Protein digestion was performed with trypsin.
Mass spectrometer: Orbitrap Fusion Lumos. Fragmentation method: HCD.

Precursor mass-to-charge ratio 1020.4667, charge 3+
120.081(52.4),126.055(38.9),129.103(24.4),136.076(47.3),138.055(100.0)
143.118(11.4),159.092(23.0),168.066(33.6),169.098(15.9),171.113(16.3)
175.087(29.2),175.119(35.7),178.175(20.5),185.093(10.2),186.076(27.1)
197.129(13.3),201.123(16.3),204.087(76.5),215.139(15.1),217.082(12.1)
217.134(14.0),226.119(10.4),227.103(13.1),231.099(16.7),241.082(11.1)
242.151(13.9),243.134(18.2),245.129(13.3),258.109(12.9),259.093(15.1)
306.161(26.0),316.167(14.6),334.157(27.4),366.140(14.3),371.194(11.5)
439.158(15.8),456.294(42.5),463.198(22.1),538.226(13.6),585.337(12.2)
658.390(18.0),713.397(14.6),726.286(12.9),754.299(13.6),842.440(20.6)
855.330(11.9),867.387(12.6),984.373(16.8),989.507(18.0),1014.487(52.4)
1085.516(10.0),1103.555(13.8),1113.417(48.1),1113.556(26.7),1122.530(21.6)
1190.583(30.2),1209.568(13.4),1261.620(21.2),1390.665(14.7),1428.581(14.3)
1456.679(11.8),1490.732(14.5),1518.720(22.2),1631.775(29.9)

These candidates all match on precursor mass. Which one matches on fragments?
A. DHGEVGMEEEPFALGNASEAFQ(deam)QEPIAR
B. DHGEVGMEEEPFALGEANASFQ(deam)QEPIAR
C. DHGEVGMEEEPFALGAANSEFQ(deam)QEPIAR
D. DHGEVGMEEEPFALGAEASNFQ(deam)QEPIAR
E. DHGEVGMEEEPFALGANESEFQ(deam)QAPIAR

D = DHGEVGMEEEPFALGAEASNFQ(deam)QEPIAR. The counts of b and y ions that match are 15 for A, 16 for B, 16 for C, 18 for D and 12 for E.

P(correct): 95%
Marked peaks: 120.08 (imm F); 1113.42 (b10); 456.29 (y4); 175.12 (y1); 1190.58 (y10); 1518.72 (y14); 1261.62 (y11); 842.44 (y7); 989.51 (y8); 984.37 (b9); 439.16 (b4); 1390.67 (y12); 316.17 (int. PFA); 713.40 (y6); 1428.58 (b13); 242.15 (int. ALG); 1103.56 (y9); 538.23 (b5); 726.29 (b7); 258.11 (int. GAE); 585.34 (y5); 855.33 (b8); 371.19 (int. LGAE)